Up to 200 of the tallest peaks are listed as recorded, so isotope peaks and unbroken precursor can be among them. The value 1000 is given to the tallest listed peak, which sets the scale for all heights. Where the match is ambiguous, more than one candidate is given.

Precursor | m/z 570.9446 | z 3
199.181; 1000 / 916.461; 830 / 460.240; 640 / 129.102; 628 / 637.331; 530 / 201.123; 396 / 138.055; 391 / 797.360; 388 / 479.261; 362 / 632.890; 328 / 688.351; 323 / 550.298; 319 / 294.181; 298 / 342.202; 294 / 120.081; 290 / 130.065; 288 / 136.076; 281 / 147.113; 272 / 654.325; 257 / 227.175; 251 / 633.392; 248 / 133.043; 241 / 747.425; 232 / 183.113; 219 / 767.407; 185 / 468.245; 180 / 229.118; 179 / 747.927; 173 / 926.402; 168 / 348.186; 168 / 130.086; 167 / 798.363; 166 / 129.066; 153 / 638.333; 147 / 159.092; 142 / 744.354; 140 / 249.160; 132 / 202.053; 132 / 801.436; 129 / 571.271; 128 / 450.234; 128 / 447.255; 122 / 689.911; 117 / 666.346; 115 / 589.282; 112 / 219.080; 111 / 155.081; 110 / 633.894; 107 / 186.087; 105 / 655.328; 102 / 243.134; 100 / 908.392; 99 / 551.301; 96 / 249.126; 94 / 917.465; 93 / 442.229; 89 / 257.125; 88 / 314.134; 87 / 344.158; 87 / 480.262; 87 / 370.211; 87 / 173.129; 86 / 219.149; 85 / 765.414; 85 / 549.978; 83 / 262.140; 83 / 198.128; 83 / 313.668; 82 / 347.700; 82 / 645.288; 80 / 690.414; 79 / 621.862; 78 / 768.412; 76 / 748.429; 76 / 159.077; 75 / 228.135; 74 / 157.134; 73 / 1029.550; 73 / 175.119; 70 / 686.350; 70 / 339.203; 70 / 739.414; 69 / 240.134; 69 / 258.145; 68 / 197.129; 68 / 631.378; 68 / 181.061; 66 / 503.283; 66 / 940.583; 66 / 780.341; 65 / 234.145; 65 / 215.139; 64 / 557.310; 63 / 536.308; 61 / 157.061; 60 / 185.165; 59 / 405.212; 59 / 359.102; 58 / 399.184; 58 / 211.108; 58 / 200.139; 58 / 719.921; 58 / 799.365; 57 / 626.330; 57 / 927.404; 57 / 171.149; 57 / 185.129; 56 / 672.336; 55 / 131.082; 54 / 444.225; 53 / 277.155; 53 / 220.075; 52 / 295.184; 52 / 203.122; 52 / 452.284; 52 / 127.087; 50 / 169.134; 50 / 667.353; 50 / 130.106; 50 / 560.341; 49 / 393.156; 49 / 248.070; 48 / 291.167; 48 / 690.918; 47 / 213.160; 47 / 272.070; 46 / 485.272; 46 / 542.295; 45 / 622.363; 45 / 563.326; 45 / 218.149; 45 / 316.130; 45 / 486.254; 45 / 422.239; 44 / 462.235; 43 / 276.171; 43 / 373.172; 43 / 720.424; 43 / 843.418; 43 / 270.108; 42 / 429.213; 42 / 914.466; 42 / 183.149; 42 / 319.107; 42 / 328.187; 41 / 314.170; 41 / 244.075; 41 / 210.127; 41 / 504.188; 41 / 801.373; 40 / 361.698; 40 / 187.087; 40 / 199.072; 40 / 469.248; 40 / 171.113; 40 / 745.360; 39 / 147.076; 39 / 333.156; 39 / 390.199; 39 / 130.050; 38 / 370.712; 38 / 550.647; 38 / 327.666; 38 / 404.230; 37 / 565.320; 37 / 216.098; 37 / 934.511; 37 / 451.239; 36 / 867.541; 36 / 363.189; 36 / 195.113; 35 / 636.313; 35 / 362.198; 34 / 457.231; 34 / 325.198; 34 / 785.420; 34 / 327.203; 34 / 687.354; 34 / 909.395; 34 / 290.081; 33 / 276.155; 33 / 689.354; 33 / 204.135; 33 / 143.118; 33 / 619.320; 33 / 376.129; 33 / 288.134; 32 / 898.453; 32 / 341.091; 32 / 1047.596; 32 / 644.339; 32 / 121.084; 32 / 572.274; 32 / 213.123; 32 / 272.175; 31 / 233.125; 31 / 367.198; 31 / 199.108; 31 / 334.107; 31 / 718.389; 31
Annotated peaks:
- y1, 147.113
- y2, 294.181
- y3, 422.239
- y4, 479.261
- y4++, 240.134
- y5, 550.298
- y6, 637.331
- y7, 797.360
- y7++, 399.184
- y8, 926.402
- b2, 229.118
- b4, 486.254
- b5, 672.336
- b6, 785.420
- b7, 914.466
- y1-H2O, 129.102
- y1-NH3, 130.086
- y2-H2O, 276.171
- y2-NH3, 277.155
- y3-H2O, 404.230
- y3-NH3, 405.212
- y4-NH3, 462.235
- y6-H2O, 619.320
- y7-NH3, 780.341
- y8-H2O, 908.392
- b2-H2O, 211.108
- b3-H2O, 339.203
- b4-H2O, 468.245
- b5-H2O, 654.325
- b5-H2O++, 327.666
- b6-H2O, 767.407
- a2, 201.123
- a5, 644.339
- SAG internal, 216.098
- AGQ internal, 257.125
- C[Carbamidomethyl]SA internal, 319.107
- GQF internal, 333.156
- SAGQ internal, 344.158
- C[Carbamidomethyl]SAG internal, 376.129
- EWL internal, 429.213
- KEW internal, 444.225
- KEWL internal, 557.310
- imm. F, 120.081
- imm. C(cam), 133.043
- imm. W, 159.092
- imm. F 13C, 121.084
- y2 13C, 295.184
- b4-H2O 13C, 469.248
- y4 13C, 480.262
- y5 13C, 551.301
- y6 13C, 638.333
- b5-H2O 13C, 655.328
- b6-H2O 13C, 768.412
- y7 13C, 798.363
- y7 13C2, 799.365
- y8-H2O 13C, 909.395
- y8 13C, 927.404
Best match: EVKEWLEC[Carbamidomethyl]SAGQFK
Reliability: 0.99
Calculated monoisotopic mass: 1709.8083 Da
Bond coverage: 11 of 13
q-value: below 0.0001
Protein's organism: Aliivibrio salmonicida
Measured neutral mass: 1709.812 Da
Probable co-eluting peptide: AM[Oxidation]DNPARPLVAIVGGSK [z=3] - b2 219.080, y2 234.145, y3 291.167, b3 334.107, y4 348.186, y5 447.255, y6 560.341, y7 631.378, y10 940.583

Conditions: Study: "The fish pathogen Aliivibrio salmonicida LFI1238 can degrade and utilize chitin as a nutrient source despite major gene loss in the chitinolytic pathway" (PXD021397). Derived from Aliivibrio salmonicida LFI1238. Recorded for this sample: strain: LFI1238; medium: minimal medium with 1% beta-chitin as sole carbon source; time: mid-exponential phase. Proteins were proteolysed with trypsin. Spectra from Q Exactive, fragmentation method HCD.